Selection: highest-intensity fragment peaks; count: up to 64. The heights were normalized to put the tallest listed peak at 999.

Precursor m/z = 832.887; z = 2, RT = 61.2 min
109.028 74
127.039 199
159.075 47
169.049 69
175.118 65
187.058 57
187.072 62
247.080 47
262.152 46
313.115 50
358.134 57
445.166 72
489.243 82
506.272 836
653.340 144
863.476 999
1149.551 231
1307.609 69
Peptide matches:
- DAGNSAGNDPLFPFSR: 0.99
Monoisotopic mass: 1663.7590 Da; Backbone bonds with an ion: 8 of 15; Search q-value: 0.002
Ion assignments: a2 = 159.08; y1 = 175.12; b2 = 187.07; y2 = 262.15; b4 = 358.13; b5 = 445.17; y4-NH3 = 489.24; y4 = 506.27; y5 = 653.34; y7 = 863.48

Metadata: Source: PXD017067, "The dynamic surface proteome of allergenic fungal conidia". The study profiles surface-exposed and secreted proteins of allergenic fungal conidia by trypsin shaving, comparing the Aspergillus fumigatus surface proteome across growth temperatures and germination stages, and extends the comparison to Alternaria alternata, Penicillium rubens and Cladosporium herbarum. The proteins underwent trypsin digestion. Which instrument? Q Exactive.